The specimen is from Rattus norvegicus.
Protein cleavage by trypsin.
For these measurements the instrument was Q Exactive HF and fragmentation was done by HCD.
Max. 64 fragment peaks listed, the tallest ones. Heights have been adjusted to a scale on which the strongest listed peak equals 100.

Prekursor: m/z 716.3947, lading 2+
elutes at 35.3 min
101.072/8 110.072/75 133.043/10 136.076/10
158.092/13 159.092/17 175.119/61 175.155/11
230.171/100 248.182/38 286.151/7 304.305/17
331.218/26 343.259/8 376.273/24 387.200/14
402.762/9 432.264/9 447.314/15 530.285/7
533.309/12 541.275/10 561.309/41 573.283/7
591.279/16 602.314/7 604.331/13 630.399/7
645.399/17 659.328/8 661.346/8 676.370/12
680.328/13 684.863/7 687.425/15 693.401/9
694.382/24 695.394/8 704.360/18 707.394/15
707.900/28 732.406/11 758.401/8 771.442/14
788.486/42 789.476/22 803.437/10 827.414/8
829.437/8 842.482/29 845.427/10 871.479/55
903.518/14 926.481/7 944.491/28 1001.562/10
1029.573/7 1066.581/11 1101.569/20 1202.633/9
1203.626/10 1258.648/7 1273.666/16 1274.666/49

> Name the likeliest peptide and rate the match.
[TMT6plex]-TTEPLAWTGAR, almost certain

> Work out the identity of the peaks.
158.092 = y1-NH3; 159.092 = Imm-W; 175.119 = y1; 230.171 = tag ion; 286.151 = y3-NH3; 331.218 = b1; 387.200 = y4-NH3; 432.264 = b2; 533.309 = a3; 561.309 = b3; 573.283 = y5-NH3; 661.346 = y6; 707.394 = prec-H2O(2+); 771.442 = b5; 842.482 = b6; 871.479 = y8; 1101.569 = y10

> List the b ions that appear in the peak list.
b1, b2, b3, b5 and b6.

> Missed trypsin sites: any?
No site was missed.

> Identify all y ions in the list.
y1, y6, y8 and y10.